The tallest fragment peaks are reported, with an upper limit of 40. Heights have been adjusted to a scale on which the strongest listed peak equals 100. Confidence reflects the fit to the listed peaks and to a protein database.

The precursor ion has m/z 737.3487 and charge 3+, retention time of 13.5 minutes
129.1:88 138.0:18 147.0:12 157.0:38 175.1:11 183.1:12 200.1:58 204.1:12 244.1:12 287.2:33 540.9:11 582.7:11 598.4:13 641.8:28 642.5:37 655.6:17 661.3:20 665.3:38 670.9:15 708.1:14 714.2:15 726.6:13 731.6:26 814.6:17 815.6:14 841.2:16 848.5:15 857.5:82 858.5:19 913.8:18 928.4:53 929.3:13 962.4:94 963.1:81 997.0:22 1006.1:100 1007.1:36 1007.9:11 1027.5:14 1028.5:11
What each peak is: y22++ at 1006.1 | y21++ at 962.4 | y1-H2O at 129.1 | y19++ at 857.5 | b2 at 200.1 | y10 at 928.4 | b3 at 287.2 | b14++ at 641.8 | parent-H2O+++ at 731.6 | y22-H2O++ at 997.0 | y20++ at 913.8 | y9 at 841.2 | b16++ at 714.2 | y19-H2O++ at 848.5 | y11 at 1027.5 | y10 isotope at 929.3 | b2-NH3 at 183.1 | y1 at 147.0 | y11 isotope at 1028.5 | y12++ at 582.7
Call: AKSPISSGSSGSHVSGTSSSSGMK
Conf.: confident
Theoretical neutral mass: 2209.0281 Da | Error: -1.7 ppm | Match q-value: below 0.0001 | Protein: Mediator of RNA polymerase II transcription subunit 1 (Med1, Q925J9) | Residues: 1223-1246 | Precursor neutral mass: 2209.024 Da | Stretches of unproven order: A1-K2, S6-S12, T17-M23

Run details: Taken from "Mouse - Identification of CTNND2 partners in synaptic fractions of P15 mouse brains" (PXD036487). Origin (species): Mus musculus. Recorded for this sample: strain: Swiss; material: brain synaptic membrane fraction; time: postnatal day 15. The sample was digested using trypsin. Peptides were fragmented with HCD and the spectra were recorded on Orbitrap Fusion. Fragments were measured at unit resolution, so match them within 0.5 m/z.